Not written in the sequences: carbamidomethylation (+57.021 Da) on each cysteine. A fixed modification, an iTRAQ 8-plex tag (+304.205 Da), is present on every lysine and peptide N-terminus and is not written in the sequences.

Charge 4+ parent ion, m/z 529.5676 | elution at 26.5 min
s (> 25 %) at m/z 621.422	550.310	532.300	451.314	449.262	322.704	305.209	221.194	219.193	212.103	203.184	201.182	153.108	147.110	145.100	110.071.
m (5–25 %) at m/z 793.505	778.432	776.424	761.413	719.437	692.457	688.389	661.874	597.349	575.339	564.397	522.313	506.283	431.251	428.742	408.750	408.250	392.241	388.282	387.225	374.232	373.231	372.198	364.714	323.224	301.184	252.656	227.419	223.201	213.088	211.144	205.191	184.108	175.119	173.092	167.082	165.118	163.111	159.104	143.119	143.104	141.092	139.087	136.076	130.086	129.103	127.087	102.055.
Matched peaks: y(1) +K = 451.314; y(2) +L = 564.397; y(3) +G = 621.422; y(4) +A = 692.457; y(5) +T = 793.505; y(11) 3+ = 575.339; b(1) +S = 392.241; b(2) +G = 449.262; b(3) +T = 550.310; b(5) +PN = 761.413; b(6) 2+ +K = 597.349; b(7) 2+ +E = 661.874; b(10) 2+ +TAG = 776.424; b(2)-H2O = 431.251; b(3)-H2O = 532.300; a(3) = 522.313; imm E = 102.055; intact tag = 305.209
Candidate peptides:
* SGTPNKETAGLK	99%
Formula: C71[13C]21H159N24[15N]3O28
Theoretical neutral mass: 2114.2463 Da
Precursor mass error: -2.4 ppm
Share of listed intensity explained: 37%
Bond coverage: 10 of 11
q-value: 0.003
Measured neutral mass: 2114.241 Da
Cleavage: one end was not made by the enzyme
Order taken from the database: P4-N5

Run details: Taxon: Capra hircus. The proteins were cleaved with trypsin. Recorded on Q Exactive HF.